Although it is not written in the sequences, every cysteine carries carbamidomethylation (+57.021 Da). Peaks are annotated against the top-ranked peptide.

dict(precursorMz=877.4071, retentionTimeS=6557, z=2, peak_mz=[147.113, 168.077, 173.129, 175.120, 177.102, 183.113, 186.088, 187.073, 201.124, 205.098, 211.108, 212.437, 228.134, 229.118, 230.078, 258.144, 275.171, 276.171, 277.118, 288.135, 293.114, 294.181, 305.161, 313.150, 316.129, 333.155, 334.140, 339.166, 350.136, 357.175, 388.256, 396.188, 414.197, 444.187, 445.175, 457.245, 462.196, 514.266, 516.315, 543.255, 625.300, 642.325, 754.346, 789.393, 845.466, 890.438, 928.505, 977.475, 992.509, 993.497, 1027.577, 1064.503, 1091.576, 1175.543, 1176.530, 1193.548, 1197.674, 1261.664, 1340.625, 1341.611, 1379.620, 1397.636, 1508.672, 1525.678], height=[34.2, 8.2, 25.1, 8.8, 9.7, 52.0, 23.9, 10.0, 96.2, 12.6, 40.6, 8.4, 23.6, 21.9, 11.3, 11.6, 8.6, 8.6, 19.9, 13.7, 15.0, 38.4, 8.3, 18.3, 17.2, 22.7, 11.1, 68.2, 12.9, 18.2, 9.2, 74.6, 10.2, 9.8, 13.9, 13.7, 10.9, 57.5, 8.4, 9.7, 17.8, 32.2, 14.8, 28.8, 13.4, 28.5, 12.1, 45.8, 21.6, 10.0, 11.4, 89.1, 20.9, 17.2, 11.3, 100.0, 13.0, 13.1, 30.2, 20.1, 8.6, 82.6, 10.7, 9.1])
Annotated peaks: 147.11 y1, 294.18 y2, 457.25 y3, 514.27 y4, 642.33 y5, 789.39 y6, 890.44 y7, 977.48 y8, 1064.50 y9, 1193.55 y10, 1340.63 y11, 1397.64 y12, 229.12 b2, 357.18 b3, 414.20 b4, 276.17 y2-H2O, 625.30 y5-NH3, 1175.54 y10-H2O, 1176.53 y10-NH3, 1379.62 y12-H2O, 1508.67 y13-NH3, 754.35 y13-H2O++, 211.11 b2-H2O, 339.17 b3-H2O, 396.19 b4-H2O, 543.26 b5-H2O, 201.12 a2, 177.10 int GF-CO, 186.09 int QG, 205.10 int GF, 228.13 int VQ, 277.12 int FE, 316.13 int GFE-H2O, 333.16 int QGF, 334.14 int GFE, 462.20 int QGFE
Proposed peptides:
#1 EVQGFESSTFQGYFK 99%
Modifications: none
Molecular formula: C81H112N18O26
Intensity explained: 74%
Bond coverage: 13 of 14
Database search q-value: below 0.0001
Taxon: Rattus norvegicus
Measured neutral mass: 1752.800 Da
Order not shown by the fragments: E1-V2
Likely interfering peptide: SLYEGLVM(+15.99)TEVQIQK [z=2] - 275.17 y2, 388.26 y3, 516.32 y4, 845.47 y7, 992.51 y8, 1091.58 y9

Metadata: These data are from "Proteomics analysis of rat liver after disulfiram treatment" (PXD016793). This sample is of Rattus norvegicus origin. Sample conditions: strain: Sprague-Dawley; material: liver; treatment: disulfiram; dose: 100 mg/kg body weight; medium: standard diet; time: 12 weeks. Peptides were generated by digestion with trypsin. Acquisition details: instrument Q Exactive, fragmentation HCD.